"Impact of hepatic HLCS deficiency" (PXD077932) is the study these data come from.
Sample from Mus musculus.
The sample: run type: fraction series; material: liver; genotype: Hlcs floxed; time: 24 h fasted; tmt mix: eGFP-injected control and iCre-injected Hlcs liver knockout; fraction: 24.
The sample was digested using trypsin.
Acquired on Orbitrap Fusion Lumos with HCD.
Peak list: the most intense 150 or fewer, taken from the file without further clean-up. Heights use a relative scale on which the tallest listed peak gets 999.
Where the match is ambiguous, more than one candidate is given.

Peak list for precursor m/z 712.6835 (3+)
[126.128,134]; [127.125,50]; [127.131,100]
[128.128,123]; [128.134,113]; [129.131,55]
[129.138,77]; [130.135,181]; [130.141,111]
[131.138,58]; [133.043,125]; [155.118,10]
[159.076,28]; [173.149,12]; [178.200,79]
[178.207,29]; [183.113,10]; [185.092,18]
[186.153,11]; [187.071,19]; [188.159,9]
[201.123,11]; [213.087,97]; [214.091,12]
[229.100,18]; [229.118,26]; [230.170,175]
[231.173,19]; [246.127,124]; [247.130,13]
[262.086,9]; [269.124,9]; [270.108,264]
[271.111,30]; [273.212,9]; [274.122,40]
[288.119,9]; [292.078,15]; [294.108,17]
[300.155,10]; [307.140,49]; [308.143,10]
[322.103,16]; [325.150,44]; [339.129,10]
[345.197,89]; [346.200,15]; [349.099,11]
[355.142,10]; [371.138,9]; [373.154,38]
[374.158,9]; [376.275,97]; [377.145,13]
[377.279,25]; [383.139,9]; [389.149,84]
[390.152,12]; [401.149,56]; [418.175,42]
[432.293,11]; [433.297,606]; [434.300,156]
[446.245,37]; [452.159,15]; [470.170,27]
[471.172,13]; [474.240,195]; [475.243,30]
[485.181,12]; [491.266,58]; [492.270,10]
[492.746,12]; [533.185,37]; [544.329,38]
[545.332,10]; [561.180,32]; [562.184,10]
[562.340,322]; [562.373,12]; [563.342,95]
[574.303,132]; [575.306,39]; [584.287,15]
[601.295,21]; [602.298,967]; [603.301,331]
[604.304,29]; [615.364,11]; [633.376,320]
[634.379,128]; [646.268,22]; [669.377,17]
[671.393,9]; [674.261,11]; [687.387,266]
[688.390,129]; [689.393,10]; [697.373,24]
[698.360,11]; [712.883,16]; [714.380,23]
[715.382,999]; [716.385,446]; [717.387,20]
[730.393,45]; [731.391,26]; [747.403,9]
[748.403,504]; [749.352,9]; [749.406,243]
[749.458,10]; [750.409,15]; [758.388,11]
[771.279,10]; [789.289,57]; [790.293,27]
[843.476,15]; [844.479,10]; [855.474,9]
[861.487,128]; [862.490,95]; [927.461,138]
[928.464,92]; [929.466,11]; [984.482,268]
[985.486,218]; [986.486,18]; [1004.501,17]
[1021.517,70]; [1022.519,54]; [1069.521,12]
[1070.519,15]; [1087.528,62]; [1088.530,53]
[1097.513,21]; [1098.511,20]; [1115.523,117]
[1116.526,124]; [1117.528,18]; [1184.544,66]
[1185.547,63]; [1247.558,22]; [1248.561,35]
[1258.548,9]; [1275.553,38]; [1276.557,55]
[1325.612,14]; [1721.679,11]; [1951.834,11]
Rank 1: (tmt)-DEQIPDGMC(cam)IDAEGK(tmt)
Conf.: very high, 99%
Alternative assignments: none close
Modifications: a TMT 6/10/11-plex tag on the N-terminus, carbamidomethylation on C9 and a TMT 6/10/11-plex tag on K15
Monoisotopic mass: 2135.0281 Da
Precursor mass error: +0.3 ppm
Matched intensity: 90%
Bond coverage: 13 of 14
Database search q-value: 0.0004
Protein match: Regucalcin (Rgn, Q64374)
Organism: Mus musculus
Neutral mass: 2135.029 Da
Peak assignments:
y1 +K(tmt): 376.275
y2 +G: 433.297
y3 +E: 562.340
y4 +A: 633.376
y5 +D: 748.403
y6 +I: 861.487
y7 +C(cam): 1021.517
b1 +(tmt)-D: 345.197
b2 +E: 474.240
b3 +Q: 602.298
b4 +I: 715.382
b6 +PD: 927.461
b7 +G: 984.482
b8 +M: 1115.523
b9 +C(cam): 1275.553
y3-H2O: 544.329
y4-H2O: 615.364
y5-H2O: 730.393
y6-H2O: 843.476
y7-NH3: 1004.501
b3-H2O: 584.287
b4-H2O: 697.373
b4-NH3: 698.360
b8-H2O: 1097.513
a2: 446.245
a3: 574.303
a4: 687.387
a8: 1087.528
a9: 1247.558
int. DA-CO: 159.076
int. PD-CO: 185.092
int. DA: 187.071
int. ID-CO: 201.123
int. PD: 213.087
int. ID: 229.118
int. C(cam)I-CO: 246.127
int. PDG: 270.108
int. C(cam)I: 274.122
int. MC(cam): 292.078
int. IDA: 300.155
int. GMC(cam): 349.099
int. C(cam)ID: 389.149
int. PDGM: 401.149
int. PDGMC(cam): 561.180
int. PDGMC(cam)I: 674.261
imm(C(cam)): 133.043
cleaved tag: 230.170
reporter ion: 126.128
reporter ion: 127.125
reporter ion: 127.131
reporter ion: 128.128
reporter ion: 128.134
reporter ion: 129.131
reporter ion: 129.138
reporter ion: 130.135
reporter ion: 130.141
reporter ion: 131.138
int. PD M+1: 214.091
cleaved tag M+1: 231.173
int. C(cam)I-CO M+1: 247.130
int. PDG M+1: 271.111
b1 M+1: 346.200
y1 M+1: 377.279
int. C(cam)ID M+1: 390.152
y2 M+1: 434.300
b2 M+1: 475.243
y3-H2O M+1: 545.332
int. PDGMC(cam) M+1: 562.184
y3 M+1: 563.342
a3 M+1: 575.306
b3 M+1: 603.301
b3 M+2: 604.304
y4 M+1: 634.379
a4 M+1: 688.390
a4 M+2: 689.393
b4 M+1: 716.385
b4 M+2: 717.387
y5-H2O M+1: 731.391
y5 M+1: 749.406
y5 M+2: 750.409
y6-H2O M+1: 844.479
y6 M+1: 862.490
b6 M+1: 928.464
b6 M+2: 929.466
b7 M+1: 985.486
b7 M+2: 986.486
y7 M+1: 1022.519
a8 M+1: 1088.530
b8-H2O M+1: 1098.511
b8 M+1: 1116.526
b8 M+2: 1117.528
b9 M+1: 1276.557